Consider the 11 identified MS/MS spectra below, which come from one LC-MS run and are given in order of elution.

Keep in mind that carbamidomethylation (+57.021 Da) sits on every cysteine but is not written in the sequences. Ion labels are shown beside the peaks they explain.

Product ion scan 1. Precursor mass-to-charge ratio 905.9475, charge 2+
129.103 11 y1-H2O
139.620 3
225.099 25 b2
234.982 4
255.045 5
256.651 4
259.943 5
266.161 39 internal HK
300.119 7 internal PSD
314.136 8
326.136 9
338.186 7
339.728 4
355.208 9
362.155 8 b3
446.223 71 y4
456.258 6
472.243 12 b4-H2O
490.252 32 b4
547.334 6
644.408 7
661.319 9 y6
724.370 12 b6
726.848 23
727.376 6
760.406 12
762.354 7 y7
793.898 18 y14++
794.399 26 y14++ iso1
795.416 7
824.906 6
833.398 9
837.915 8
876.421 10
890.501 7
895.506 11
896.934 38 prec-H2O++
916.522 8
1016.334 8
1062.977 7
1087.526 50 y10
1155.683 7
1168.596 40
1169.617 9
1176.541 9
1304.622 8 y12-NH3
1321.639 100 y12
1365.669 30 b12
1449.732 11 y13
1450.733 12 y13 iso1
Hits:
1. HSHKPHPVETSQPSDK	probable, 90%
Calculated monoisotopic mass: 1809.8758 Da
Matched intensity: 67%
Cleavages seen: 7 of 15
Order taken from the database: H1-S2, P5-H6, P7-E9, S11-Q12, P13-K16

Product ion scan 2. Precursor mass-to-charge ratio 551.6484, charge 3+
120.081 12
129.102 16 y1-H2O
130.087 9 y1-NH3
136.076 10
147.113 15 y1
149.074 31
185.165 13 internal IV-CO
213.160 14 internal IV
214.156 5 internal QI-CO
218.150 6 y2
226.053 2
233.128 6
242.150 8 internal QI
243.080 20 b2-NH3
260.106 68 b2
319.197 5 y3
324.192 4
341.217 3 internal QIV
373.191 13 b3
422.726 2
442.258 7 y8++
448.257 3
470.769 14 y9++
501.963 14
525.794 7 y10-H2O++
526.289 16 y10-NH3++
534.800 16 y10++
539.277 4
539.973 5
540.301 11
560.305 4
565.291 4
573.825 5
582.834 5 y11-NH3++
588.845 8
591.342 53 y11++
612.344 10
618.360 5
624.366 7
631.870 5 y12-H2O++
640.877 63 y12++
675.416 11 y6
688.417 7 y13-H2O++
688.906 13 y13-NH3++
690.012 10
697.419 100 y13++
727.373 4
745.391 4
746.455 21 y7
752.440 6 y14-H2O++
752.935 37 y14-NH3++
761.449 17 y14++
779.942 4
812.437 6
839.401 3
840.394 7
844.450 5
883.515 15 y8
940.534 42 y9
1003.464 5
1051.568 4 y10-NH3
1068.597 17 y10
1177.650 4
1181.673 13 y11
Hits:
1. MQIVLQGHATRVTAK	secure, 99%
Calculated monoisotopic mass: 1651.9192 Da
Matched intensity: 78%
Cleavages seen: 12 of 14
Order taken from the database: T10-V12

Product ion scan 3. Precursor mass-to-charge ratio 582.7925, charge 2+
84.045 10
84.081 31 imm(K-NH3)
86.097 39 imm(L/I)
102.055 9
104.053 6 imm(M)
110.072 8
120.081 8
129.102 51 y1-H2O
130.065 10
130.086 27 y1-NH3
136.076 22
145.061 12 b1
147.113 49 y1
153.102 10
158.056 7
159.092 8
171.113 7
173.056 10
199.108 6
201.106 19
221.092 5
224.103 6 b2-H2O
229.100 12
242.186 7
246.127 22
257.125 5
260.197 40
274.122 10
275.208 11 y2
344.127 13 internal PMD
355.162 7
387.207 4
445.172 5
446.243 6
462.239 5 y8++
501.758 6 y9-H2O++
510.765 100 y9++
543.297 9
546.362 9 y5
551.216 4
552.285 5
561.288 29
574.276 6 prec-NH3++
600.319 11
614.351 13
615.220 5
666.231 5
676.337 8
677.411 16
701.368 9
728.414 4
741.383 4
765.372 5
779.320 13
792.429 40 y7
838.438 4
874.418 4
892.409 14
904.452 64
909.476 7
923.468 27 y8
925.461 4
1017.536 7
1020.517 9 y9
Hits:
1. [Carbamyl]-TPMDMGTIKK	secure, 99%
Calculated monoisotopic mass: 1163.5679 Da
Matched intensity: 47%
Cleavages seen: 6 of 9
Order taken from the database: D4-M5, G6-I8

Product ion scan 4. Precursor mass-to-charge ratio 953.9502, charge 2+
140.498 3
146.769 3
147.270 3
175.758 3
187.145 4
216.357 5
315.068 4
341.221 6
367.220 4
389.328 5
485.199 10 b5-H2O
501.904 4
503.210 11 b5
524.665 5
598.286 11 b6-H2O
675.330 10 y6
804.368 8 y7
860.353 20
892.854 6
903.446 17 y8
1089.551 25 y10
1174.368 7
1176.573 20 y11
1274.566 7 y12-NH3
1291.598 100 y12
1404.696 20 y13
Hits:
1. ASQDTIN[Deamidated]SSVVEENGEVK	probable, 90%
Calculated monoisotopic mass: 1905.8803 Da
Matched intensity: 74%
Cleavages seen: 7 of 17
Order taken from the database: A1-T5, S9-V10, E13-K18

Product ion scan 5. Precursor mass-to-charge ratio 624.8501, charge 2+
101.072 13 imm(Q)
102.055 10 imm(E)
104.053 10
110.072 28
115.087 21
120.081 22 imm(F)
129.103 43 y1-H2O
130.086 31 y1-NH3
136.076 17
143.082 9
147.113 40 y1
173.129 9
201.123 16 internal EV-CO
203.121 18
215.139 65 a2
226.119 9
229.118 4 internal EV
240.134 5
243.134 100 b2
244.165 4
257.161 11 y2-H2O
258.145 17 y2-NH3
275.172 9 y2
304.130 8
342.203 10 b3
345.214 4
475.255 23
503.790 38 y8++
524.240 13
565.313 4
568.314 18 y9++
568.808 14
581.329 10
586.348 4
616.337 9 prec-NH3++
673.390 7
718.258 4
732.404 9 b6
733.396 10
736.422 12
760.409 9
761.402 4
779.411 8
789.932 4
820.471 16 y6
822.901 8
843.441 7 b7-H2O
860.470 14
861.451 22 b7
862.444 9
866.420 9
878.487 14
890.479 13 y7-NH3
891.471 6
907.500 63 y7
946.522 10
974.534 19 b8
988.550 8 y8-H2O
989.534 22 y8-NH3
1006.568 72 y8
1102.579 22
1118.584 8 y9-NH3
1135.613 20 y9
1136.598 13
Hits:
1. IEVSFRELQK	secure, 99%
Calculated monoisotopic mass: 1247.6874 Da
Matched intensity: 66%
Cleavages seen: 8 of 9
Order taken from the database: F5-R6

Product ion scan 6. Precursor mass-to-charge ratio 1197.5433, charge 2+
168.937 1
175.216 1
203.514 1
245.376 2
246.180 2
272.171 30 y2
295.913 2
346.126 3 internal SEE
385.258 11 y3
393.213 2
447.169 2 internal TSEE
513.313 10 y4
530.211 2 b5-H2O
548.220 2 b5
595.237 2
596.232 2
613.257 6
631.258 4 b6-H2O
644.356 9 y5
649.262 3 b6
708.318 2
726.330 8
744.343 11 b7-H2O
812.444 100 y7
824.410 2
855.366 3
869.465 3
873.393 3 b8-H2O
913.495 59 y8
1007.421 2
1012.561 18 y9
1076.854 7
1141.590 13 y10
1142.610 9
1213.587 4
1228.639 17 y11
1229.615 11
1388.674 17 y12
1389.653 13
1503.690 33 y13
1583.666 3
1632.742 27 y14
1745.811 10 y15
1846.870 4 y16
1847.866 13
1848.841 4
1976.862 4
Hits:
1. TTSEETLEDCSEVTPAMQIPR	secure, 99%
Calculated monoisotopic mass: 2393.0727 Da
Matched intensity: 78%
Cleavages seen: 14 of 20
Order taken from the database: T1-E5, P15-A16, P20-R21

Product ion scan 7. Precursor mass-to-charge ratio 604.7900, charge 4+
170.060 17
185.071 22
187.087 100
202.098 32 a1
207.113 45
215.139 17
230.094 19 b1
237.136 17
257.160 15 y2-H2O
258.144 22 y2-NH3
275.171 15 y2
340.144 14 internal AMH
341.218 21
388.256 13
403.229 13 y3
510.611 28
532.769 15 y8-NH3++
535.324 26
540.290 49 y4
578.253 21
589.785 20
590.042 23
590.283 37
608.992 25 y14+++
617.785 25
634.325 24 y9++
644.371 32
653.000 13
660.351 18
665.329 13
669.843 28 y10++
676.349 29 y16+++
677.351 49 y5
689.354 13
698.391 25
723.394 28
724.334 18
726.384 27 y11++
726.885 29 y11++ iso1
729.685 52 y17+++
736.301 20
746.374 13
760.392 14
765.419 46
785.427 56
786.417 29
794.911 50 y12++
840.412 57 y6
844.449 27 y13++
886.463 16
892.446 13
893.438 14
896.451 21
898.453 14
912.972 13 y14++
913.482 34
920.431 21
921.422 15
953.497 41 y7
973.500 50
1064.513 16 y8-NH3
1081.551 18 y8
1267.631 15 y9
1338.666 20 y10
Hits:
1. [Carbamyl]-WCAMHVHIAWQIYHHQQK	secure, 99%
Calculated monoisotopic mass: 2415.1266 Da
Matched intensity: 42%
Cleavages seen: 15 of 17
Order taken from the database: A3-M4, Q17-K18

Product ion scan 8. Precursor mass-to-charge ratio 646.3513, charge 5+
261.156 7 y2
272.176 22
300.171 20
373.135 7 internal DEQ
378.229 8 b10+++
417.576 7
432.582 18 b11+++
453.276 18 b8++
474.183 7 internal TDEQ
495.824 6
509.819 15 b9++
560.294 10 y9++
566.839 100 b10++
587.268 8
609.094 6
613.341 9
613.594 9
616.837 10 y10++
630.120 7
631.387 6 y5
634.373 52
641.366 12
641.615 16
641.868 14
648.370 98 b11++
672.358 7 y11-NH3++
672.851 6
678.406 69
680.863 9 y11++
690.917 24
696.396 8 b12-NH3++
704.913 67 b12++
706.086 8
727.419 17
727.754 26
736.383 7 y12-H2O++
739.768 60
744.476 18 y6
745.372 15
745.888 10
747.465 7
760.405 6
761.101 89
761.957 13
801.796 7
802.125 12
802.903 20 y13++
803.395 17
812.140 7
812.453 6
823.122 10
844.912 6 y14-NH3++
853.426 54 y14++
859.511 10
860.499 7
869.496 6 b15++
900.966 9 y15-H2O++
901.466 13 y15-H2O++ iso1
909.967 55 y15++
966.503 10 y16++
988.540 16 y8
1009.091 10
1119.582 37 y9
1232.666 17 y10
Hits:
1. RRKPAPAQLNYLLTDEQIMEDLRTLNK picked at isotope +1	probable, 90%
Calculated monoisotopic mass: 3225.7292 Da
Matched intensity: 51%
Cleavages seen: 15 of 26
Order taken from the database: R1-Q8, E20-D21, R23-L25, N26-K27

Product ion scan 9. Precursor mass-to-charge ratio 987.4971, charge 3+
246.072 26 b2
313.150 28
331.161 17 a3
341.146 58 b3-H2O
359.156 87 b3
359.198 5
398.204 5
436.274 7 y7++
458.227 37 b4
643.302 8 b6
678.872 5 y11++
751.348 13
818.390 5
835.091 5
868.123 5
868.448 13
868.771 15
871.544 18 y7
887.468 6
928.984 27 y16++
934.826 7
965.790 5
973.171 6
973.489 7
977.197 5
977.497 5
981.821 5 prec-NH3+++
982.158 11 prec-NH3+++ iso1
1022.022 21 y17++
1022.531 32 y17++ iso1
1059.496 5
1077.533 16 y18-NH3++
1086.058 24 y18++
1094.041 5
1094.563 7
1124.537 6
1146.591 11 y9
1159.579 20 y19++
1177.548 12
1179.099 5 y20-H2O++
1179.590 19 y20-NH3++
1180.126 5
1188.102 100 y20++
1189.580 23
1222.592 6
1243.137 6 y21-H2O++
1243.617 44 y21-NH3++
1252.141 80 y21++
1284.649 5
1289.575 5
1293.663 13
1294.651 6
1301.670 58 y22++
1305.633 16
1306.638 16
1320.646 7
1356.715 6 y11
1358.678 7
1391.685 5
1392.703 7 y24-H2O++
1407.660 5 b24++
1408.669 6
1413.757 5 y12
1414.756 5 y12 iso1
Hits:
1. [Carbamyl]-DSIVQGFQWGTREGPLCDELIRNVK	secure, 99%
Calculated monoisotopic mass: 2959.4610 Da
Matched intensity: 73%
Cleavages seen: 13 of 24
Order taken from the database: D1-S2, G10-E13, P15-L16, C17-D18, E19-V24

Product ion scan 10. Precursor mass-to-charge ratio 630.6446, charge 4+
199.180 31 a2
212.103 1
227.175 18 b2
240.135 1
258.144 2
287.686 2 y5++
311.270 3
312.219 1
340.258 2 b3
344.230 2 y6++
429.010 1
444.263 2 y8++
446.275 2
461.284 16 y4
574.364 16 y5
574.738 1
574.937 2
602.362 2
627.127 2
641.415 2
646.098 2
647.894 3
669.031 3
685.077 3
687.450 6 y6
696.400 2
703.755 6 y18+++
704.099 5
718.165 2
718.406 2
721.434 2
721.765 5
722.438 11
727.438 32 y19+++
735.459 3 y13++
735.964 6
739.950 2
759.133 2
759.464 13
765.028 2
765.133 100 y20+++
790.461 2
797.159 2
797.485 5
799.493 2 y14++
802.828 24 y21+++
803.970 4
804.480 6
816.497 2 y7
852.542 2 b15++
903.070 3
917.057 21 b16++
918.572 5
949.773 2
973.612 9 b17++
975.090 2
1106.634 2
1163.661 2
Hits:
1. LLLAQRNLQSIRLIAELLSRAK	secure, 99%
Calculated monoisotopic mass: 2518.5435 Da
Matched intensity: 72%
Cleavages seen: 11 of 21
Order taken from the database: Q5-L8, S10-I14, S19-K22

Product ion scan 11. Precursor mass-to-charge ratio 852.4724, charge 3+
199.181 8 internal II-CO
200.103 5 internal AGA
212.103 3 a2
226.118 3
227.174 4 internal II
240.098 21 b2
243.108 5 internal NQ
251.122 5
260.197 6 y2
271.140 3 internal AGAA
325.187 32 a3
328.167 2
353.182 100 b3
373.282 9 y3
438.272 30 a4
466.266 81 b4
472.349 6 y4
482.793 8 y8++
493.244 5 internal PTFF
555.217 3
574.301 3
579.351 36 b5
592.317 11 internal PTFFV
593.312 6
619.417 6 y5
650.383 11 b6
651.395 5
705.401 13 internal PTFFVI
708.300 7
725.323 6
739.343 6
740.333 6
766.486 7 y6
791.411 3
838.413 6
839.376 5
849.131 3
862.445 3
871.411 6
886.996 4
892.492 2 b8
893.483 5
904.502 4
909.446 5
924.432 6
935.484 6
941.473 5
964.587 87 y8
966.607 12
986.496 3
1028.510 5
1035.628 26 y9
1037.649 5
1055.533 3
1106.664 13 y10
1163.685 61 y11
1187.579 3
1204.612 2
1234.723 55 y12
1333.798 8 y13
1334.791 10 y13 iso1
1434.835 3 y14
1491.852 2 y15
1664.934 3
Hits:
1. [Gln->pyro-Glu]-QQIILANQDGGTVAGAAPTFFVILK	secure, 99%
Calculated monoisotopic mass: 2554.3795 Da
Matched intensity: 82%
Cleavages seen: 19 of 24
Order taken from the database: Q1-Q2, N7-Q8, D9-G10, P18-T19, L24-K25

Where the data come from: The specimen is from Homo sapiens. Sample conditions: strain: U2OS; treatment: hydroxyurea; time: 24 h; extract: His10-SUMO-2 conjugate purification (denaturing). Enzymatic digestion was performed using trypsin. The spectra were recorded with HCD fragmentation.